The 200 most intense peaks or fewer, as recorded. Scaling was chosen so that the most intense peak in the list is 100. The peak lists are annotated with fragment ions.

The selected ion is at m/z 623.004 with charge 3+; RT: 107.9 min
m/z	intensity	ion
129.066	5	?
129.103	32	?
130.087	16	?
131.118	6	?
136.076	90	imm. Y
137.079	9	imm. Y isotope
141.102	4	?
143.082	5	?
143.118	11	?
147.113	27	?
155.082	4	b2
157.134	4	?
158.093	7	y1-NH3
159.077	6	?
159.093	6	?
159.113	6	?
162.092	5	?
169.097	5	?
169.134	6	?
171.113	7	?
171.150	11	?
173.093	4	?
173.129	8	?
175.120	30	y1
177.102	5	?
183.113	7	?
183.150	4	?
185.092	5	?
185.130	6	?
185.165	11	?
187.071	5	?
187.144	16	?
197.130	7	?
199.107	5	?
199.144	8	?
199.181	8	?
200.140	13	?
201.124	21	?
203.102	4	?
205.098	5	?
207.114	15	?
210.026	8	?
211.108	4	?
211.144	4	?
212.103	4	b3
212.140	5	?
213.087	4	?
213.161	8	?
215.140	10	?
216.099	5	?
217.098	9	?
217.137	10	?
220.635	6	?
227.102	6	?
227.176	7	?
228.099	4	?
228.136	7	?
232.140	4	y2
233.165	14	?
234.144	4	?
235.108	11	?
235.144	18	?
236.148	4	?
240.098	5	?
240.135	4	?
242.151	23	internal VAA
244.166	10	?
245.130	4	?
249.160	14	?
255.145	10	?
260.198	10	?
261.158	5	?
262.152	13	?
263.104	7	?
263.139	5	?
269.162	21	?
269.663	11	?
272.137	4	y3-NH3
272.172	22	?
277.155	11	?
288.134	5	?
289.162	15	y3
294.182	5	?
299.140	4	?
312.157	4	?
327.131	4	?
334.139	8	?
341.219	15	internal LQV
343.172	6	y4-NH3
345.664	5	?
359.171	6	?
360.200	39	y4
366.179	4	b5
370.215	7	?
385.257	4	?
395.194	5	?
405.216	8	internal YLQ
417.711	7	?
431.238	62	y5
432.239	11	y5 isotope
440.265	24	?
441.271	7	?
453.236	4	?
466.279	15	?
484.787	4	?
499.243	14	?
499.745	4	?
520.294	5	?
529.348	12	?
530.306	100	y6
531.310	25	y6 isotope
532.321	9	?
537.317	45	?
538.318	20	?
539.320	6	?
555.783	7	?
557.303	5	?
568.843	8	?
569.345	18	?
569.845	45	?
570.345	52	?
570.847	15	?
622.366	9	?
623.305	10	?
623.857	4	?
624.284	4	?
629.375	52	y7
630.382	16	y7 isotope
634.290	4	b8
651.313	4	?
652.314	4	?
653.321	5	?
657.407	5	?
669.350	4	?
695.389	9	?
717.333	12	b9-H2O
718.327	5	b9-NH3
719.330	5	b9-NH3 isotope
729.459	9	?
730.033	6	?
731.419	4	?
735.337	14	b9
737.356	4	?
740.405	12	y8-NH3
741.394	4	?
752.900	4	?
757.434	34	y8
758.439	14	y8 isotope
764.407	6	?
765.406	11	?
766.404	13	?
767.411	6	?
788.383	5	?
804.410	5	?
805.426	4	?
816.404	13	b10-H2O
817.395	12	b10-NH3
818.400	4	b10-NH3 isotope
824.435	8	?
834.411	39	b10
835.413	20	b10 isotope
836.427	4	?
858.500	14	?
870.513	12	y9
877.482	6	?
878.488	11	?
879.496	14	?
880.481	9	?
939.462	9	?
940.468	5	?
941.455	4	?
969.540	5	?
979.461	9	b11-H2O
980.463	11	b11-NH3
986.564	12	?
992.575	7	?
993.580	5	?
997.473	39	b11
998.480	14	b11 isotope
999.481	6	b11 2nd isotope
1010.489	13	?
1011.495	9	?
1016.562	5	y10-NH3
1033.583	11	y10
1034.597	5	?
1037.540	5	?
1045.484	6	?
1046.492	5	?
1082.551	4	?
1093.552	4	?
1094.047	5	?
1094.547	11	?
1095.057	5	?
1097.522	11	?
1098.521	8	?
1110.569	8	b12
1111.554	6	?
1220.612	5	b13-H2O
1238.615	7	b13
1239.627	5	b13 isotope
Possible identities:
* GPGPGGPNTVYLQVVAAGGR (0.99)
Modifications: none; Calculated monoisotopic mass: 1865.9748 Da; Explained intensity: 39%; Bonds covered: 15 of 19; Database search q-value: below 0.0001; Protein match: Zinc phosphodiesterase ELAC protein 2 (Elac2, Q80Y81); Residues: 41-60; Measured neutral mass: 1865.990 Da
Likely interfering peptide: FSADEYFIPR (2+), giving b2 235.11, y2 272.17, y3 385.26, y5 695.39, y6 824.44, y7 939.46, y9 1097.52

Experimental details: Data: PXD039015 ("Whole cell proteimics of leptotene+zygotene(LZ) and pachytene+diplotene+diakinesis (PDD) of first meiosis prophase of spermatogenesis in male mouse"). Sampled organism(s): Mus musculus. Enzyme used for proteolysis: trypsin. Fragment spectra were generated by HCD and measured on Q Exactive Plus.